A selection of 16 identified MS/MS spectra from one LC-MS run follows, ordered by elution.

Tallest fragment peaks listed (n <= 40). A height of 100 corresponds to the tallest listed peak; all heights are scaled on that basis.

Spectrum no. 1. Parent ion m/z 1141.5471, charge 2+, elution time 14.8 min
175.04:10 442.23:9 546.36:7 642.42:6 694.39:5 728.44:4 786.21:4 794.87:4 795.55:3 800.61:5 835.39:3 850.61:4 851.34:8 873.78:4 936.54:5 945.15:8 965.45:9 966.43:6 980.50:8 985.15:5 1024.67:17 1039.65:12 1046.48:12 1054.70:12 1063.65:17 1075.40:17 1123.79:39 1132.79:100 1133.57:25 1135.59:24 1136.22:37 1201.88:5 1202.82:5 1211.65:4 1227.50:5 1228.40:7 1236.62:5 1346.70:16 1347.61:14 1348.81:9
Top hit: SEKPHDRDRDGSFPSEPGLR [0.90]
Theoretical neutral mass: 2281.0836 Da
Share of listed intensity explained: 38%
Assignments: y1 175.04; b4 or y4 442.23; b6 694.39; y14++ 794.87; b8 965.45; b8 isotope 966.43; y18-H2O++ 1024.67; y10 1046.48; b19++ 1054.70; precursor-H2O++ 1132.79; b10 1236.62

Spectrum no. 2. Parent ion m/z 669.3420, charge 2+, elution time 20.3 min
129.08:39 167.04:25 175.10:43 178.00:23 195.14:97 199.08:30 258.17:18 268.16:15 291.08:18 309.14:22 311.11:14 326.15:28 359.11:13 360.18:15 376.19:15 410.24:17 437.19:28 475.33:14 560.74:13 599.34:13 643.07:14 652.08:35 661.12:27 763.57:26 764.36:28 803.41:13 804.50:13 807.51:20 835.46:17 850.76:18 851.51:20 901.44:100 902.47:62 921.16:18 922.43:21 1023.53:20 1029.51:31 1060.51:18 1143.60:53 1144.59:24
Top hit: GHNQPCLLVGSGR [0.90]
Assignments: a2 167.04; y1 175.10; b2 195.14; b3-H2O 291.08; b3 309.14; y4-NH3 359.11; y4 376.19; b4 437.19; y5 475.33; y8 804.50; a8 835.46; y9 901.44; y9 isotope 902.47; y10 1029.51; y11 1143.60; y11 isotope 1144.59

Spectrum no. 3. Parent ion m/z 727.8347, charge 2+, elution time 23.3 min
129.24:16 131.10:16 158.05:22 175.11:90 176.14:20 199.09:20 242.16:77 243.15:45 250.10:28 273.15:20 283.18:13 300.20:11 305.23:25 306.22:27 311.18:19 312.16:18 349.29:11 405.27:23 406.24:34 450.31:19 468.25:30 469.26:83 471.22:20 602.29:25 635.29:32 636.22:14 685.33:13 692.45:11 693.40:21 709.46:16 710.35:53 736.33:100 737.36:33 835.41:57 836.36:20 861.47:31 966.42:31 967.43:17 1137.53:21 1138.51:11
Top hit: ESTGNMVTGQTVCK [0.90]
Assignments: b2-H2O 199.09; y2 250.10; b3-H2O 300.20; y3 349.29; y4 450.31; b5-H2O 471.22; b6-H2O 602.29; y6 635.29; y6 isotope 636.22; y7 736.33; y7 isotope 737.36; y8 835.41; y8 isotope 836.36; y9 966.42; y9 isotope 967.43; y11 1137.53; y11 isotope 1138.51

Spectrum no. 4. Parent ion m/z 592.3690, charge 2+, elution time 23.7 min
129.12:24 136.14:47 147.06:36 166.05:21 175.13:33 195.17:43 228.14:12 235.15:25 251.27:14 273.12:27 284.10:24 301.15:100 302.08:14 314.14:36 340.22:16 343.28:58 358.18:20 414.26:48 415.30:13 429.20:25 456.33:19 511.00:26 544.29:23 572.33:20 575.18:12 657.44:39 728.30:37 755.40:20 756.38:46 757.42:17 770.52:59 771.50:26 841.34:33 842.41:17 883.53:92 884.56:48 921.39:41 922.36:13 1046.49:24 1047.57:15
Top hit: YHLLLVAAKR [0.99]
Theoretical neutral mass: 1182.7237 Da
Share of listed intensity explained: 44%
Assignments: y1 175.13; a2 273.12; b2-NH3 284.10; b2 301.15; b3 414.26; b3 isotope 415.30; y9++ 511.00; y5 544.29; y6 657.44; y7 770.52; y7 isotope 771.50; y8 883.53; y8 isotope 884.56

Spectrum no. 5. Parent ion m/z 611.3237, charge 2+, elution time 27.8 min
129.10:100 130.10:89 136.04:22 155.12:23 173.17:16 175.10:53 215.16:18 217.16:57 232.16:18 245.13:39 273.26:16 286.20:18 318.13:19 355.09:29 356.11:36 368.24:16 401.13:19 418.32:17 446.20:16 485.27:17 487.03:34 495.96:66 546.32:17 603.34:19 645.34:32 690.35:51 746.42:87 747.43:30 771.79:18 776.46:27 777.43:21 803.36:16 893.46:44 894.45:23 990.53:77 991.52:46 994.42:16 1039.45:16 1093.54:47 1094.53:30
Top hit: KCPFTGNVSIR [0.90]
Assignments: y1 175.10; b2-NH3 215.16; b2 232.16; y9++ 495.96; y6 645.34; y7 746.42; y7 isotope 747.43; y8 893.46; y8 isotope 894.45; y9 990.53; y9 isotope 991.52; y10 1093.54; y10 isotope 1094.53

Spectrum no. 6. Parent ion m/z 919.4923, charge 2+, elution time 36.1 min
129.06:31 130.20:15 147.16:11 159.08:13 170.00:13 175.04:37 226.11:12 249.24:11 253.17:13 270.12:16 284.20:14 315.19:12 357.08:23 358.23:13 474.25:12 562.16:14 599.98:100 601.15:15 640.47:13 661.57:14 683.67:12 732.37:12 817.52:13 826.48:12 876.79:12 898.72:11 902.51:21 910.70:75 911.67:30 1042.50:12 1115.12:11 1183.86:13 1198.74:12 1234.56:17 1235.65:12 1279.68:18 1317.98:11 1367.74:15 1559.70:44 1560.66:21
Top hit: LREHAATLEEELALSR [0.90]
Theoretical neutral mass: 1836.9694 Da
Share of listed intensity explained: 38%
Assignments: y1 175.04; b2-NH3 253.17; b2 270.12; y3-H2O 357.08; b11++ 640.47; b13++ 732.37; y7 817.52; precursor-H2O++ 910.70; y9-NH3 1042.50; b11 1279.68; b14-NH3 1559.70; b14-NH3 isotope 1560.66

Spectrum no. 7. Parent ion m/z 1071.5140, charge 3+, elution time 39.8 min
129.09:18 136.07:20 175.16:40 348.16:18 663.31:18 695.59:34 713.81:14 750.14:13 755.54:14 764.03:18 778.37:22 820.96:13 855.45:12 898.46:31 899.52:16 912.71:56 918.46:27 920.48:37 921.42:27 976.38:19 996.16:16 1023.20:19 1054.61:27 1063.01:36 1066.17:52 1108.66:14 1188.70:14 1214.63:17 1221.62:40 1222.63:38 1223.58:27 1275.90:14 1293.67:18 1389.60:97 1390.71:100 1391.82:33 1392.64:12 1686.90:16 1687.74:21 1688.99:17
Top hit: ALYLQQRPEDETELHPTLNADDQECKR [0.90]
Assignments: imm(Y) 136.07; y1 175.16; b3 348.16; y5 663.31; y12++ 695.59; y13++ 764.03; y6 778.37; b7-H2O 855.45; b15++ 912.71; y23+++ 918.46; b10 1214.63; b22++ 1275.90; y12 1389.60; y12 isotope 1390.71; b14 1686.90

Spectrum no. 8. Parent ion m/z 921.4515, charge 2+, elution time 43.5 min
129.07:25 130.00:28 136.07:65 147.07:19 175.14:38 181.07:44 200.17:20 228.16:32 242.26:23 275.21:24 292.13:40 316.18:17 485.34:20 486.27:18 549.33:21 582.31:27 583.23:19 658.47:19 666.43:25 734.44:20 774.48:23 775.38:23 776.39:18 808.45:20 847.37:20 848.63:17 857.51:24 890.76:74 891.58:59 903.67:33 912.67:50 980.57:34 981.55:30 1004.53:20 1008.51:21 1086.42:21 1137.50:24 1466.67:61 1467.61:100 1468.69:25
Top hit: QVFDSKESLSTAAECVK [0.90]
Assignments: y1-H2O 129.07; y1-NH3 130.00; y1 147.07; a2 200.17; b2 228.16; y5 549.33; y14++ 734.44; y8 808.45; b16++ or y16-H2O++ 848.63; y16++ 857.51; precursor-H2O++ 912.67; y10 1008.51; y11 1137.50; y14 1467.61; y14 isotope 1468.69

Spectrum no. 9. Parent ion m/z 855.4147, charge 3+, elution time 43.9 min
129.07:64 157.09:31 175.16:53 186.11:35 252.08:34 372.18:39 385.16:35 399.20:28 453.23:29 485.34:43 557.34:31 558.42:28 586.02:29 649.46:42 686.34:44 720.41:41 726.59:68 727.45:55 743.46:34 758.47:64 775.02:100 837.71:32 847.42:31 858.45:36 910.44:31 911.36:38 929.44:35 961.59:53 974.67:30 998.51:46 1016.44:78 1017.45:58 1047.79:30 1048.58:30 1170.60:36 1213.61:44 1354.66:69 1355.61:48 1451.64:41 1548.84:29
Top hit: GVNTVFHCASPPPSSNNKELFYR [0.90]
Assignments: a2 129.07; b2 157.09; y1 175.16; b4 372.18; b5-H2O 453.23; y3 485.34; b11++ 557.34; y9++ 586.02; y12++ 726.59; y13++ 775.02; b8 858.45; b18-H2O++ 910.44; b9 929.44; b10 1016.44; b10 isotope 1017.45; y18++ 1047.79; y9 1170.60; y11 1354.66; y11 isotope 1355.61; y12 1451.64; y13 1548.84

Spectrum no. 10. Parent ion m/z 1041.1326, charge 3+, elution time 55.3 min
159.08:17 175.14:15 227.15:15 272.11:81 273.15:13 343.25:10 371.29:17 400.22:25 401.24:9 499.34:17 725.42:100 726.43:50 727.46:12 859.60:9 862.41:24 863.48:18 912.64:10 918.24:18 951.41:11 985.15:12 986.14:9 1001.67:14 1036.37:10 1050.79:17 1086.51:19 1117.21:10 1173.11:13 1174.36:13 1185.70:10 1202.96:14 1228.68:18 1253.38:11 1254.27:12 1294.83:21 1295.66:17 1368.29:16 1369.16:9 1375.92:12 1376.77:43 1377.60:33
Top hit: TGLVYDQNMMNHCNLWDSHHPEVPQR [0.90]
Assignments: y1 175.14; b3 272.11; a4 343.25; b4 371.29; y3 400.22; y3 isotope 401.24; y4 499.34; y6 725.42; y6 isotope 726.43; y14++ 859.60; y7 862.41; y16++ 985.15; y17++ 1050.79; y9 1086.51; y19++ 1173.11; y21++ 1294.83; y22++ 1375.92

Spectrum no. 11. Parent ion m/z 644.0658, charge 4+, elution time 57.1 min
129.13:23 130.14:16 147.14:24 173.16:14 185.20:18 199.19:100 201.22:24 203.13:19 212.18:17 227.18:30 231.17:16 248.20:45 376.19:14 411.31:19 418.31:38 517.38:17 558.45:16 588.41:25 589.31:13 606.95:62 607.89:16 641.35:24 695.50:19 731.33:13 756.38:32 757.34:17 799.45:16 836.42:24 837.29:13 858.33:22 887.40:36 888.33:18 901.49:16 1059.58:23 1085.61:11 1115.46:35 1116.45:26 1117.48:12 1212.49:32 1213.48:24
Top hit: LAEFEDELDHTVDSLTWNLTPK [0.90]
Theoretical neutral mass: 2572.2333 Da
Share of listed intensity explained: 24%
Assignments: y1-H2O 129.13; y1 147.14; y3++ 173.16; b2 185.20; y2-NH3 227.18; b4++ 231.17; y13++ 756.38; b15++ 858.33; y9 1059.58; b19++ 1115.46

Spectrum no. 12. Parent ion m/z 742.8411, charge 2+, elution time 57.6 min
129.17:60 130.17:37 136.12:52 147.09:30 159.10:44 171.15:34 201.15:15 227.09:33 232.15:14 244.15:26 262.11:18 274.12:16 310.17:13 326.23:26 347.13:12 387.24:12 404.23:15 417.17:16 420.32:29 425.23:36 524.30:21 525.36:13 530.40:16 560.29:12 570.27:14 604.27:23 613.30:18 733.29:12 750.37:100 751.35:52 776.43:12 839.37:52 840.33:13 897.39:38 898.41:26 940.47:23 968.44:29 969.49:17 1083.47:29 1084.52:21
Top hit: LGCQDAFPEVYDK [0.90]
Assignments: y1-H2O 129.17; imm(Y) 136.12; y1 147.09; b2 171.15; y2-H2O 244.15; y2 262.11; b3 274.12; y3 425.23; y4 524.30; b6-H2O 570.27; y6-NH3 733.29; y6 750.37; y6 isotope 751.35; y7 897.39; y7 isotope 898.41; y8 968.44; y8 isotope 969.49; y9 1083.47; y9 isotope 1084.52

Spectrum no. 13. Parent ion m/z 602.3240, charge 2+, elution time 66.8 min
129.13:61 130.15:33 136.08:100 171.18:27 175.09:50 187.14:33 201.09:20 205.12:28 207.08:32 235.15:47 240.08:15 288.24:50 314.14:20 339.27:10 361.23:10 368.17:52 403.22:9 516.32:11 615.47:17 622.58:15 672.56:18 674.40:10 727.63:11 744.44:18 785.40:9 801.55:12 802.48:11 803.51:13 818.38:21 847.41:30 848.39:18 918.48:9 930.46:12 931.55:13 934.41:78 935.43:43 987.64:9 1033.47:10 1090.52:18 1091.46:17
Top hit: LGVSCEVIDLR [0.90]
Assignments: b2 171.18; y1 175.09; y2 288.24; b4-H2O 339.27; y3 403.22; y4 516.32; y5 615.47; y6 744.44; b8 801.55; y7 847.41; y7 isotope 848.39; y8 934.41; y8 isotope 935.43; y9 1033.47; y10 1090.52

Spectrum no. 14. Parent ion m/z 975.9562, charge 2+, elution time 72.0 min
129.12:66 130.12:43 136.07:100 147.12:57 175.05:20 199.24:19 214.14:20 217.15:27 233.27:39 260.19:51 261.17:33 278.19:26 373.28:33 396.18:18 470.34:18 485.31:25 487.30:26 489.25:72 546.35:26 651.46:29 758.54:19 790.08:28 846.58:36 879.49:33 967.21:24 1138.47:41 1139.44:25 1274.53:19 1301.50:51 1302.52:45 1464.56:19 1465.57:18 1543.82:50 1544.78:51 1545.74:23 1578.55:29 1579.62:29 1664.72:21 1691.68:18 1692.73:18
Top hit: LFECDRDQMYYNLLK [0.90]
Assignments: y1-H2O 129.12; imm(Y) 136.07; y1 147.12; a2 233.27; y2 260.19; y3 373.28; y4-NH3 470.34; y4 487.30; b10++ 651.46; b12++ 790.08; b7 879.49; precursor-H2O++ 967.21; b9 1138.47; b9 isotope 1139.44; b10 1301.50; b10 isotope 1302.52; b11 1464.56; b11 isotope 1465.57; b12 1578.55; b12 isotope 1579.62; b13 1691.68; b13 isotope 1692.73

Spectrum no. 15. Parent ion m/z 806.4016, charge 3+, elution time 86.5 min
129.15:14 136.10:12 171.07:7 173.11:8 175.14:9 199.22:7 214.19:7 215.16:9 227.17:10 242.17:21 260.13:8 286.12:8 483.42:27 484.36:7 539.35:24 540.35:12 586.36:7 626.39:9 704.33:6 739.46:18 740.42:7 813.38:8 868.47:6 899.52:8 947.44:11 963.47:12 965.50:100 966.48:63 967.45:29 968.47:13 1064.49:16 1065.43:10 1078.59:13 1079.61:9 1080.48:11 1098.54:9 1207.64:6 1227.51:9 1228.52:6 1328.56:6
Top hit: ATMQTYCDAILQIPELSPHSAK [0.90]
Assignments: y1-H2O 129.15; imm(Y) 136.10; b2 173.11; b3-H2O 286.12; y9++ 483.42; y5 539.35; y6 626.39; y7 739.46; y7 isotope 740.42; y8 868.47; y9 965.50; y9 isotope 966.48; y10 1078.59; y10 isotope 1079.61; b10-H2O 1080.48; b10 1098.54

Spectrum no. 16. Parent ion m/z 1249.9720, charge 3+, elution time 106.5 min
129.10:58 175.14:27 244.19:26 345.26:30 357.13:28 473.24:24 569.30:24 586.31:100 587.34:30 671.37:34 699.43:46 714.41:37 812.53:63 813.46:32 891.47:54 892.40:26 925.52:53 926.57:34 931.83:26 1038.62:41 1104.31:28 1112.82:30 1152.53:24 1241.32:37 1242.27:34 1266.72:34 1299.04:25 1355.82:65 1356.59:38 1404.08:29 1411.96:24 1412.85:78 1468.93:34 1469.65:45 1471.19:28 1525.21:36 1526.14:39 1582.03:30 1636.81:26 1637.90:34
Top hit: TKDQILLLIDIEQSYINTNHEDFIGFANAQQR [0.90]
Theoretical neutral mass: 3746.8904 Da
Share of listed intensity explained: 63%
Assignments: y1 175.14; b3 345.26; b4 473.24; b5-NH3 569.30; b5 586.31; b5 isotope 587.34; b6 699.43; b7 812.53; b7 isotope 813.46; y8 891.47; y8 isotope 892.40; b8 925.52; b8 isotope 926.57; y16++ 931.83; b9 1038.62; y19-H2O++ 1104.31; y19++ 1112.82; y21++ or b21++ 1241.32; y11 or b11 1266.72; b22++ 1299.04; y23++ 1355.82; y24++ 1411.96; y25++ 1468.93; y26++ 1525.21; y27++ 1582.03

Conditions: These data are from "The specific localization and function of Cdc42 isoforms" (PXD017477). Sample: Homo sapiens. The sample: strain: HEK; material: cell lysate; extract: GFP-Trap immunoprecipitation, on-bead trypsin/LysC digest; time: 2 days after transfection. The digest was prepared with trypsin. Tandem mass spectra were obtained on Orbitrap Fusion by means of HCD fragmentation. The fragment scans are low resolution (about ±0.5 m/z).